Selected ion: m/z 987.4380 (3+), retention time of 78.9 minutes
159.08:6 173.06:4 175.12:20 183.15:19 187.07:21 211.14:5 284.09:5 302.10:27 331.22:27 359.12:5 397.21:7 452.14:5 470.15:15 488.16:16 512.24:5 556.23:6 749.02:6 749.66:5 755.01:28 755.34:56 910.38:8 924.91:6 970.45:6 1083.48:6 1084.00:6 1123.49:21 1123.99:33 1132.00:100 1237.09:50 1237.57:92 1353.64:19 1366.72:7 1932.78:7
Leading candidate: GEDGEPIPGNFNAGHDYGTAGLSEEDRR
Assignment confidence: 90%
Mods: none
Elemental formula: C123H182N38O48
Theoretical neutral mass: 2959.2969 Da
Precursor error: -1.6 ppm
Peak identities: 175.12: y(1) +R, 331.22: y(2) +R, 1353.64: y(12), 1083.48: y(20)²⁺, 1132.00: y(21)²⁺ +P, 1237.09: y(23)²⁺ +PI, 187.07: b(2) +GE, 302.10: b(3) +D, 359.12: b(4) +G, 488.16: b(5) +E, 1123.49: y(21)-NH3²⁺, 284.09: b(3)-H2O, 470.15: b(5)-H2O, 159.08: a(2), 173.06: int DG, 183.15: int PI-CO, 211.14: int PI, 397.21: int GEPI, 1123.99: y(21)-NH3²⁺ M+1

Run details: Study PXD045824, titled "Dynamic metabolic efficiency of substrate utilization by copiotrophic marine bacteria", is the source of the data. The study's record names Alteromonas macleodii and Ruegeria pomeroyi DSS-3. The sample: strain: DSS-3; material: cells; medium: acetate. The proteins had been digested by trypsin. Tandem mass spectra were obtained on Orbitrap Fusion.